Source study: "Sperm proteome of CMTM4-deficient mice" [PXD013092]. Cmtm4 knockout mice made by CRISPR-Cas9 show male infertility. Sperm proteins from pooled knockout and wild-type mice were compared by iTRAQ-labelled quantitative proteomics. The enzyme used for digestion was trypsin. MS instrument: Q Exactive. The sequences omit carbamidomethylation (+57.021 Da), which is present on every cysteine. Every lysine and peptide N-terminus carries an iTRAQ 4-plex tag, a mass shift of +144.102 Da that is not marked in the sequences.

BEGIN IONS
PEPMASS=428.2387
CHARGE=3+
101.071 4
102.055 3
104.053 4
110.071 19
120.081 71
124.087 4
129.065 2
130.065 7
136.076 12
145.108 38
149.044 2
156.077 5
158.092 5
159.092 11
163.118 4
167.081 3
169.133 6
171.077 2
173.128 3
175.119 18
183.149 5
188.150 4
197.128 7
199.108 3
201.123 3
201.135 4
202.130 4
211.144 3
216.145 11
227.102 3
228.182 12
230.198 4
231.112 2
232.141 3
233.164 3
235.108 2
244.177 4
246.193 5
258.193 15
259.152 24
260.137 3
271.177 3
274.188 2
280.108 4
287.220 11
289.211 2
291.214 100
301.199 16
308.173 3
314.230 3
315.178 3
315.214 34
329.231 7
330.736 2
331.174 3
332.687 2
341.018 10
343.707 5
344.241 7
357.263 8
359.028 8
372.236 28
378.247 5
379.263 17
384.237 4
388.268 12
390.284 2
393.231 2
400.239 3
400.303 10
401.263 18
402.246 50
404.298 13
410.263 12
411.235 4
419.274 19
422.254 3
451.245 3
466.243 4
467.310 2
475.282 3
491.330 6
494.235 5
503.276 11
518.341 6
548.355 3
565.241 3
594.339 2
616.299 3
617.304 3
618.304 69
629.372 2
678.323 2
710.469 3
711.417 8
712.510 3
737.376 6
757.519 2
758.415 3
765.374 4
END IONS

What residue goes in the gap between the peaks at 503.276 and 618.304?
Observed difference: 115.028. Matching residue: aspartate (D). Residue mass: 115.027.

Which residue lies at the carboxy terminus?
Lysine [K].

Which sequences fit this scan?
NIMDFVQK
Match probability: 0.99
Other contenders: nothing close

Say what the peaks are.
291.214: y1 | 419.274: y2 | 518.341: y3 | 259.152: b1 | 372.236: b2 | 503.276: b3 | 618.304: b4 | 765.374: b5 | 274.188: y1-NH3 | 401.263: y2-H2O | 402.246: y2-NH3 | 344.241: a2 | 475.282: a3 | 737.376: a5 | 101.071: imm. Q | 104.053: imm. M | 120.081: imm. F | 145.108: tag ion

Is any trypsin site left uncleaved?
Count: 0.

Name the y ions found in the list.
y1, y2 and y3.

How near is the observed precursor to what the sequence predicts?
The calculated m/z equals 428.2404; accordingly, the error equals -4.1 ppm.